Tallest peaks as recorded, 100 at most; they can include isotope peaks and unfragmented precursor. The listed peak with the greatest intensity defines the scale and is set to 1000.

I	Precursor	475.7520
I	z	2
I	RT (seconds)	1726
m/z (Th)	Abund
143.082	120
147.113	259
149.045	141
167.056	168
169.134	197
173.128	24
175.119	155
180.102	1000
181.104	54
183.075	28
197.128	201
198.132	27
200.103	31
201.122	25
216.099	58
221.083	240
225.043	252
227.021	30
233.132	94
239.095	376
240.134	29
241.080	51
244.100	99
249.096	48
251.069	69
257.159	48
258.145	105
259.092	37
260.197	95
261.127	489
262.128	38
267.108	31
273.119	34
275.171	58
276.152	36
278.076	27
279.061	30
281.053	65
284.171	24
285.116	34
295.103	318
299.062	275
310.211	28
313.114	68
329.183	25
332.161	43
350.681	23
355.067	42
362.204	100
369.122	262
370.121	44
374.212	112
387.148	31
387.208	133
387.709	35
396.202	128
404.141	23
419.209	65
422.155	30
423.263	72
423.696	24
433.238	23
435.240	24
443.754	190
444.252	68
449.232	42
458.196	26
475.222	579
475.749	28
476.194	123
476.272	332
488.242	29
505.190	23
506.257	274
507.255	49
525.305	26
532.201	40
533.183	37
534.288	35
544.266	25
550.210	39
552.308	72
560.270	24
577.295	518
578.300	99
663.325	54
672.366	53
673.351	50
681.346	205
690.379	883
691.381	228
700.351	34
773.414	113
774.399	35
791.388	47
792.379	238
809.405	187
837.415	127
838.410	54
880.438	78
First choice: LM(ox)LAGSSQK (99%)
Molecular formula: C39H71N11O14S; Calculated mass: 949.4903 Da; Intensity explained: 38%; Bond coverage: 8 of 8; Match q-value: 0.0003; Species: Mus musculus; Neutral mass: 949.489 Da; Order not shown by the fragments: none
Fragment assignments:
147.113  y1
275.171  y2
362.204  y3
449.232  y4
506.257  y5
577.295  y6
690.379  y7
837.415  y8
419.209  y8(2+)
261.127  b2
374.212  b3
257.159  y2-H2O
258.145  y2-NH3
488.242  y5-H2O
560.270  y6-NH3
672.366  y7-H2O
673.351  y7-NH3
773.414  y8-CH4SO
197.128  b2-CH4SO
310.211  b3-CH4SO
525.305  b6-CH4SO
233.132  a2
443.754  prec-CH4SO(2+)
475.749  prec(2+)
216.099  internal AGS
329.183  internal LAGS
198.132  b2-CH4SO+i
262.128  b2+i
444.252  prec-CH4SO(2+)+i
507.255  y5+i
578.300  y6+i
691.381  y7+i
Probably co-isolated: AAQEEYIK (2+), giving b2 143.082, y2 260.197, y3 423.263, y5 681.346, y6 809.405, y7 880.438

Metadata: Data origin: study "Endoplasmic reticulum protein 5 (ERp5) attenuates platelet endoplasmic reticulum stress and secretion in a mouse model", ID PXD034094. The sample originates from Mus musculus. The sample was digested using trypsin. Fragmentation: HCD; instrument: Q Exactive HF.